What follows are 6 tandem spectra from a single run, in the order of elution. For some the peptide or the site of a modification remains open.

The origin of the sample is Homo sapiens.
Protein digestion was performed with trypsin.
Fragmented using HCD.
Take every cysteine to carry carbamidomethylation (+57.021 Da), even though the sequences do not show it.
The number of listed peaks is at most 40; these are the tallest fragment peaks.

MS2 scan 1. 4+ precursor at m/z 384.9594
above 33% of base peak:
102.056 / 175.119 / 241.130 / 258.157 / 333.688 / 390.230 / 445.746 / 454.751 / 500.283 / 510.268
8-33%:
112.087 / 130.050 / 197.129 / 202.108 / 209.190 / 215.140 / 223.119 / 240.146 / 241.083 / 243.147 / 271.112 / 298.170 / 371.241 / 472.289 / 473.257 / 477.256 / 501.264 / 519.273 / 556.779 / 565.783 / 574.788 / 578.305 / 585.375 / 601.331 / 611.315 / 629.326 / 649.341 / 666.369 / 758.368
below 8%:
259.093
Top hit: TRLEQ[+0.9840]EIATYRR
Posterior probability: 0.99
Ion assignments:
102.056	immonium E
112.087	immonium R-NH3
175.119	y1
240.146	b2-H2O
241.083	internal EQ[+0.9840]-H2O
241.130	b2-NH3
258.157	b2
259.093	internal EQ[+0.9840]
298.170	y4++
333.688	y5++
371.241	b3
390.230	y6++
445.746	y7-H2O++
454.751	y7++
472.289	a4
477.256	y3-NH3
500.283	b4
510.268	y8-H2O++
519.273	y8++
574.788	y9-H2O++
578.305	y4-NH3
601.331	a5
611.315	b5-H2O
629.326	b5
649.341	y5-NH3
666.369	y5
758.368	b6

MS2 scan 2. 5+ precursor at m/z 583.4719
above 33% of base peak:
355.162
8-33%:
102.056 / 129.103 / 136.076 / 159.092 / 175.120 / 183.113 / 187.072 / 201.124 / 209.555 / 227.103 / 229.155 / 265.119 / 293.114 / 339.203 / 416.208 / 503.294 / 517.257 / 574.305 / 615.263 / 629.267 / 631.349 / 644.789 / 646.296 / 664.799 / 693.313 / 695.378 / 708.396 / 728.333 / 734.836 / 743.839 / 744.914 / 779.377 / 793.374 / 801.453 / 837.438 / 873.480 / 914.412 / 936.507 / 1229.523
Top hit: RCVTEGQGDRQ[+0.9840]PTVVGEEWVDDHSR
Posterior probability: 0.55
Competing matches: RCVTEGQ[+0.9840]GDRQPTVVGEEWVDDHSR - 0.45
The doubt is over which residue is modified.
Ion assignments, taking the likeliest candidate:
102.056	immonium E
159.092	immonium W
175.120	y1
416.208	b3
517.257	b4
615.263	y10++
629.267	y5
644.789	b11++
646.296	b5
664.799	y11++
693.313	b12++
728.333	y6
734.836	b13-H2O++
743.839	b13++
793.374	b14++
914.412	y7
1229.523	y10

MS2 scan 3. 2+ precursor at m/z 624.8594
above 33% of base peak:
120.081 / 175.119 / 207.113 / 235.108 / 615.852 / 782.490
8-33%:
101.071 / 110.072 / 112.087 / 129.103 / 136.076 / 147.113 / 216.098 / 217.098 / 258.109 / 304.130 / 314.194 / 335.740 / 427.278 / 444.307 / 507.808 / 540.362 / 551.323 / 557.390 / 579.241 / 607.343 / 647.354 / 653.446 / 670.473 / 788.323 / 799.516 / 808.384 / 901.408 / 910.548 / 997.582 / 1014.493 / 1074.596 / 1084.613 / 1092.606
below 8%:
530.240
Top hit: FSSQELILRR
Posterior probability: 0.99
Ion assignments:
101.071	immonium Q
112.087	immonium R-NH3
120.081	immonium F
175.119	y1
207.113	a2
216.098	internal SQ
217.098	b2-H2O
235.108	b2
258.109	internal QE
304.130	b3-H2O
314.194	y2-NH3
335.740	y5++
427.278	y3-NH3
444.307	y3
507.808	y8++
540.362	y4-NH3
551.323	y9++
557.390	y4
579.241	b5
615.852	p-H2O++
653.446	y5-NH3
670.473	y5
782.490	y6-NH3
799.516	y6
910.548	y7-NH3
997.582	y8-NH3
1074.596	b9
1084.613	y9-NH3

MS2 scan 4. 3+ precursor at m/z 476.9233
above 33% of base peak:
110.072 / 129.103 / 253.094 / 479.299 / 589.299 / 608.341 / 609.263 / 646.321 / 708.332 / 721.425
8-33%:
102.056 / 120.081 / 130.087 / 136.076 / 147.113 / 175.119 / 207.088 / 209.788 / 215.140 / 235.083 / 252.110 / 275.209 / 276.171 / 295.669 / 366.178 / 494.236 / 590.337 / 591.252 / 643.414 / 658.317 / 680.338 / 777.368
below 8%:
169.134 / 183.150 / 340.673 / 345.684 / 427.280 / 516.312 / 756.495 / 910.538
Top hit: N[+0.9840]HLQDVLEGFKK
Posterior probability: 0.95
Ion assignments:
102.056	immonium E
110.072	immonium H
120.081	immonium F
129.103	y1-H2O
130.087	y1-NH3
147.113	y1
235.083	b2-H2O
253.094	b2
275.209	y2
276.171	internal FK
295.669	y5-H2O++
366.178	b3
479.299	y4
494.236	b4
591.252	b5-H2O
608.341	y5
609.263	b5
680.338	a6
708.332	b6
721.425	y6

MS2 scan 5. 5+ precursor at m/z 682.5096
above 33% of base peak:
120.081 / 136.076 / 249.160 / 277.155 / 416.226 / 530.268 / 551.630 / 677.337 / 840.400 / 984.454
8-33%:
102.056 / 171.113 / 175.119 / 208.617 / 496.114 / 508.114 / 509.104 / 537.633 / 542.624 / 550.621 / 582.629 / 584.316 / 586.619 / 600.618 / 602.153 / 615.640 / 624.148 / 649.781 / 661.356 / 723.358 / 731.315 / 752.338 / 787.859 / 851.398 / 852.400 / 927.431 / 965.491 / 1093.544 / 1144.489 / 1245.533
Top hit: IYVDAVINHM[+15.9949]CGNAVSAGTSSTCGSYFNPGSR
Posterior probability: 0.90
Ion assignments:
120.081	immonium F
136.076	immonium Y
171.113	internal AV
175.119	y1
208.617	y4++
249.160	a2
277.155	b2
416.226	y4
530.268	y5
661.356	b6
677.337	y6
752.338	b13++
787.859	b14++
840.400	y7
927.431	y8
984.454	y9
1144.489	y10
1245.533	y11

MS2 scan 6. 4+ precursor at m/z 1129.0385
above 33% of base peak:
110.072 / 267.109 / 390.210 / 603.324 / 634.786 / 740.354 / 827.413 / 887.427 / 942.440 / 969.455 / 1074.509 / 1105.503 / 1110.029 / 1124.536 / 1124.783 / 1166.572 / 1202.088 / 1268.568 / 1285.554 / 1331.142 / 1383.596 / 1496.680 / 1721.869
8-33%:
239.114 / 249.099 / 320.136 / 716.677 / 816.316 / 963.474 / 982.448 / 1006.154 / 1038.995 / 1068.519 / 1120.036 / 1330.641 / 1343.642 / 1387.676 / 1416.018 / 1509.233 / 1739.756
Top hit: HEAFESDLAAHQDRVEQIAAIAQELNELDYYDSHNVNTR at M+1
Posterior probability: 0.90
Ion assignments:
110.072	immonium H
239.114	a2
249.099	b2-H2O
267.109	b2
320.136	b3-H2O
390.210	y3
603.324	y5
634.786	y10++
716.677	b19+++
740.354	b20+++
816.316	b7
827.413	y7
887.427	b24+++
942.440	y8
982.448	b17++
1006.154	b27+++
1038.995	b18++
1074.509	b19++
1105.503	y9
1110.029	b20++
1124.536	p-NH3++++
1124.783	p-NH3++++ M+1
1166.572	b21++
1202.088	b22++
1268.568	y10
1330.641	b24++
1331.142	b24++ M+1
1383.596	y11
1416.018	y37+++
1496.680	y12
1739.756	y14